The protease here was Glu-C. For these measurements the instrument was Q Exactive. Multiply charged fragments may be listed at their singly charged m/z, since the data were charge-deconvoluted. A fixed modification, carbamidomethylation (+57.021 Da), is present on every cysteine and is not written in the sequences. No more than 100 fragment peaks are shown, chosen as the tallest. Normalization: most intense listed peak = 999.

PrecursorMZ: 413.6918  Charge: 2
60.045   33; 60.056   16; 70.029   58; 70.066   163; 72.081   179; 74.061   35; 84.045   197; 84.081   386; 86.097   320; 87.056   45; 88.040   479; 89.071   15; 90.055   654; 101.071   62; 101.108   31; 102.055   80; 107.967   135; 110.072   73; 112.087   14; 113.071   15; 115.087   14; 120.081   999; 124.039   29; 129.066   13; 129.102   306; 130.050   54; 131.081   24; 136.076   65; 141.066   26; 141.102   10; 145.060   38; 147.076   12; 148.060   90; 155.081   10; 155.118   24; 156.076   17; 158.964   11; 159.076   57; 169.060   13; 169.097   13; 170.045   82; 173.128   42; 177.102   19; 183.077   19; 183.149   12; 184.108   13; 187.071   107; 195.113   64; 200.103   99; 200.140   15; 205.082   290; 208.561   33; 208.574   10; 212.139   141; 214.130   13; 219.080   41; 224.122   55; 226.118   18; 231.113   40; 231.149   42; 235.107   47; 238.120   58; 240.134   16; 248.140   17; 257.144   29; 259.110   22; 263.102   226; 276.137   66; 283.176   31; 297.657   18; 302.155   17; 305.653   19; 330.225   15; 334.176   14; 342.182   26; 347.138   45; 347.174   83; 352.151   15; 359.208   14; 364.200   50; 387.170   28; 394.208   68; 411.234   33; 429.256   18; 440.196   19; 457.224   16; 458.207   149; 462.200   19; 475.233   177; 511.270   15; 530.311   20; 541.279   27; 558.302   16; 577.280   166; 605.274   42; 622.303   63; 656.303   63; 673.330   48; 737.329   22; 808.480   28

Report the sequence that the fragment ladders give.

Taking the precursor at m/z 413.6918 with its charge of 2+, we get a neutral mass of 825.369 Da.

y series, reading in from the C-terminus, initial value water plus a proton (19.018):
y1 90.055: +71.037 = A
y2 205.082: +115.027 = D
y3 352.151: +147.069 = F
Step from the final y ion to the whole peptide (MH+): 474.23 = a gap, not read here

b series, reading in from the N-terminus, initial value a proton (1.007):
b2 276.137: +275.130 = a gap that may be F + Q, or K + M(+15.99) (this step gives no order)
b3 347.174: +71.037 = A
b4 475.233: +128.059 = Q
b5 622.303: +147.070 = F
b6 737.329: +115.026 = D
Last b ion to MH+ minus water: 71.04 = A

Combined: (275.130 Da)AQFDA. These steps give only the mass of each gap.

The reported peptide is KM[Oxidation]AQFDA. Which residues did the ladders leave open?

KM[Oxidation] accounts for the 275.130 gap (calc. 275.130).
Whole peptide: calculated 825.369 Da, measured 825.369.

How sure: 99%
Peaks accounted for:
84.045: imm(Q-17)
84.081: imm(K-17)
88.040: imm(D)
90.055: y1
101.071: imm(Q)
101.108: a1
120.081: imm(F)
187.071: y2-18
205.082: y2
212.139: b2-64
238.120: b4^2+
248.140: a2
259.110: b2-17
276.137: b2
283.176: b3-64
347.138: int(M[Oxidation]AQ)
347.174: b3
352.151: y3
411.234: b4-64
457.224: b4-18
458.207: b4-17
462.200: y4-18
475.233: b4
558.302: b5-64
605.274: b5-17
622.303: b5
673.330: b6-64
737.329: b6